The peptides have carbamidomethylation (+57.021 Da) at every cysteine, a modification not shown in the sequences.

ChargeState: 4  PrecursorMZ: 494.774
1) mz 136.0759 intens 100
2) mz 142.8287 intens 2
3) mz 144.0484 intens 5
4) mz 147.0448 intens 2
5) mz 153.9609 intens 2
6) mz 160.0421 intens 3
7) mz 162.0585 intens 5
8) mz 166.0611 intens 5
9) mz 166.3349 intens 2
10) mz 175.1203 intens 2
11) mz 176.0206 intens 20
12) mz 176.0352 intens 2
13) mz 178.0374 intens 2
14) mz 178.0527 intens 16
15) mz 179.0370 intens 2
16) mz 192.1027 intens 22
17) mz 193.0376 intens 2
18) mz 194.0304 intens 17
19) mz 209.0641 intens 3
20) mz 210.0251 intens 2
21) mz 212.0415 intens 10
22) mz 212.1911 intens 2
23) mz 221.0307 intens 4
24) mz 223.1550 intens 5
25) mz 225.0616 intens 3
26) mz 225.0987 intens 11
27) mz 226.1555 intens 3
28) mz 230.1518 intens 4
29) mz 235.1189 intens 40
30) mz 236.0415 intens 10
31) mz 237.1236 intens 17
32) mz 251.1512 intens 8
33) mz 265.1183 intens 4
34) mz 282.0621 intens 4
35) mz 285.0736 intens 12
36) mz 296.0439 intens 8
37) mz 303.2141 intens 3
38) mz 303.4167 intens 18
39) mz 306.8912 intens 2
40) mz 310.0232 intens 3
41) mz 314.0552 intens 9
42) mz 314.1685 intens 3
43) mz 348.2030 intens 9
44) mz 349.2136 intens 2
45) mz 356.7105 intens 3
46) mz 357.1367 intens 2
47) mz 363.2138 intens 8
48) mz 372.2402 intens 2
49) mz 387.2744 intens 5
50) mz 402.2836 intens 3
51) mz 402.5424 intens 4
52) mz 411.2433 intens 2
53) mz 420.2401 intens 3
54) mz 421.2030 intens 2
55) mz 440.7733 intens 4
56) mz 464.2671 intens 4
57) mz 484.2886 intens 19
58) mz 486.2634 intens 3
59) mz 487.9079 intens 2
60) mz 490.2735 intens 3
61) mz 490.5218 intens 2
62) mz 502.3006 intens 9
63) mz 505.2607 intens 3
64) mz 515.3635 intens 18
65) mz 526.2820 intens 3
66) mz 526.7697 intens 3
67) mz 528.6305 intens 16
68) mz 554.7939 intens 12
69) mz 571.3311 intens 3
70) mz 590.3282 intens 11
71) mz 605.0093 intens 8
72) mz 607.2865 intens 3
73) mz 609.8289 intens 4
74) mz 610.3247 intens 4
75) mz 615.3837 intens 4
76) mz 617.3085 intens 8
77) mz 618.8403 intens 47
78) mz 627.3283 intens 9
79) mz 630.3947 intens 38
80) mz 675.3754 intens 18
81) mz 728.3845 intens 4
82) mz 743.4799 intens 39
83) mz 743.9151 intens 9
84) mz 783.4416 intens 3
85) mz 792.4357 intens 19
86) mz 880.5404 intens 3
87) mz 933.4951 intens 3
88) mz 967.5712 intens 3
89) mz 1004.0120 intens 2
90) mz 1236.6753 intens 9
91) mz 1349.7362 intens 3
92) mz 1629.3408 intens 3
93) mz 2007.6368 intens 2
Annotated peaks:
303.21  y2 +RK
402.28  y3 +V
515.36  y4 +L
630.39  y5 +D
743.48  y6 +L
372.24  y6++
880.54  y7 +H
440.77  y7++
967.57  y8 +S
484.29  y8++
590.33  y10++ +PD
1236.68  y11 +G
618.84  y11++
675.38  y12++ +I
743.92  y13++ +H
792.44  y14++ +P
528.63  y14+++
571.33  y15+++ +K
605.01  y16+++ +T
265.12  b2 +YT
490.27  b4 +KP
627.33  b5 +H
314.17  b5++
505.26  b9++
617.31  b11++ +SH
487.91  b13+++ +LD
609.83  y11-H2O++
610.32  y11-NH3++
783.44  y14-H2O++
237.12  a2
490.52  p-NH3++++
223.16  int. HI-CO
225.10  int. SH
226.16  int. KP
230.15  int. TK
235.12  int. PH
251.15  int. HI
348.20  int. PHI
363.21  int. KPH
136.08  imm Y
ID: YTKPHIGPDSHLDLVRK (high)
Modified residues: none
Calculated mass: 1975.0639 Da
Cleavages seen: 14 of 16
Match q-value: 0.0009
Taxon: Drosophila virilis
Measured neutral mass: 1975.067 Da

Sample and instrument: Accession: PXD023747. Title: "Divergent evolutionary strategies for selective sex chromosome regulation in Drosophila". This sample is of Drosophila virilis origin. The sample: treatment: FLAG-only control pull-down; extract: anti-FLAG affinity purification, on-bead tryptic digest. The protein sample was treated with trypsin for digestion. MS2 spectra: HCD, acquired on Q Exactive HF.